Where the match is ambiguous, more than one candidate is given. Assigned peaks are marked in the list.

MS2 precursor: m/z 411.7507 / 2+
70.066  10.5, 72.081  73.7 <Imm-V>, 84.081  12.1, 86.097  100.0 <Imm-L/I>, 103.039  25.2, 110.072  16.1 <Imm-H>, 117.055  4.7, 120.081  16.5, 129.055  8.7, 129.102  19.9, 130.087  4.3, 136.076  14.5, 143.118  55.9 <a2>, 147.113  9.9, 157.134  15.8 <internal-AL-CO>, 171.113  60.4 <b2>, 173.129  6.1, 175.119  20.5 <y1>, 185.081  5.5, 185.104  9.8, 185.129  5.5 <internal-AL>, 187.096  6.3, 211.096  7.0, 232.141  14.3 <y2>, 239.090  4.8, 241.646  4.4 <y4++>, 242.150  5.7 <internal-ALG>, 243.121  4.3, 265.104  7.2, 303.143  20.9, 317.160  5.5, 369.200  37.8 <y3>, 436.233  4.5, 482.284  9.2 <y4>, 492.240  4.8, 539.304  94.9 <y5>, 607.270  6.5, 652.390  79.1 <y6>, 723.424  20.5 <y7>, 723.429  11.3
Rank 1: VALGIHGR
Chance of being right: 99%
Close rivals: none close
Modifications: none | Formula: C36H63N13O9 | Calculated monoisotopic mass: 821.4872 Da | Precursor mass error: -0.4 ppm | Bonds covered: 7 of 7 | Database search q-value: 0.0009 | From protein: Ribonucleoside-diphosphate reductase large chain 1 (RNR1, P21524) | Organism: Saccharomyces cerevisiae

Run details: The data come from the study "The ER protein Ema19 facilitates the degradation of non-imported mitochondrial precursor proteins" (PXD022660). The study covers Chlamydomonas reinhardtii and Saccharomyces cerevisiae. Sample details: material: cell lysate; medium: full medium with 2% glucose; extract: GFP-Trap co-immunoprecipitation, on-bead tryptic digest. The protease here was trypsin. The instrument in this experiment was Q Exactive HF. Peaks come from MaxQuant's processed lists, in which most multiply charged fragments are given as 1+.